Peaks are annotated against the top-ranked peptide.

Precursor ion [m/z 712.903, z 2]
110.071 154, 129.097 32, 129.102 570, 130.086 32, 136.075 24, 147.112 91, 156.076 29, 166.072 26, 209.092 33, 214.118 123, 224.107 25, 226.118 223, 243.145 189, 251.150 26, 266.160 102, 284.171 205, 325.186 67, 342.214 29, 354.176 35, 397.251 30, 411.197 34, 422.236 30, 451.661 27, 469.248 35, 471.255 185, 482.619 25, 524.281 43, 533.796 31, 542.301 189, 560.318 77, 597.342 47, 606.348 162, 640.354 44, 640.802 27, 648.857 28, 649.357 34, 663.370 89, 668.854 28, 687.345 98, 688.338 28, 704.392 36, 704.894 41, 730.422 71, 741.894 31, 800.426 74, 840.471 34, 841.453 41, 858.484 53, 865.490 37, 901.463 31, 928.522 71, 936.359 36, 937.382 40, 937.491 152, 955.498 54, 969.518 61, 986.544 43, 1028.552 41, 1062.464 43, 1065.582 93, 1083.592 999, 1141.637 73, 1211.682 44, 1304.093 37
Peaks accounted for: y1+ = 147.112; y2+ = 284.171; y3+ = 397.251; y4+ = 560.318; y6+ = 730.422; y7+ = 858.484; y8+ = 986.544; y9+ = 1083.592; y9++ = 542.301; y10+ = 1211.682; y10++ = 606.348; y11++ = 663.370; b2+ = 214.118; b3+ = 342.214; b8+ = 865.490; b9+ = 1028.552; b10+ = 1141.637; y1-H2O+ = 129.102; y1-NH3+ = 130.086; y2-H2O+ = 266.160; y7-NH3+ = 841.453; y8-NH3+ = 969.518; b3-NH3+ = 325.186; b4-NH3+ = 422.236; prec-NH3++ = 704.392; int(PQ) = 226.118; int(NK) = 243.145; int(IH) = 251.150; int(PQQ) = 354.176; int(PQQG) = 411.197; int(PQQGI) = 524.281; int(PQQGIY) = 687.345; immonium H = 110.071; immonium Y = 136.075; prec-NH3++ isotope = 704.894
Candidate peptides: {"VNKPQQGIYIHK": "firm"}
Elemental formula: C65H105N19O17; Protein's organism: Prevotella intermedia; Precursor neutral mass: 1423.791 Da; Order not fixed by the main ion series: G7-I8

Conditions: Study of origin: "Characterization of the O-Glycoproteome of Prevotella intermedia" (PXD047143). This one is from Prevotella intermedia ATCC 25611 = DSM 20706. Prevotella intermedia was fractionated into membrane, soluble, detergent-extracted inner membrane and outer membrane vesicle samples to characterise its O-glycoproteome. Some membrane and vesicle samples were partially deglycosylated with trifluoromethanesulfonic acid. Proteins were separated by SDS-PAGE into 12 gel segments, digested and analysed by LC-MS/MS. Experimental condition: strain: ATCC 25611. Digest: trypsin. Instrument used: Orbitrap Fusion Lumos.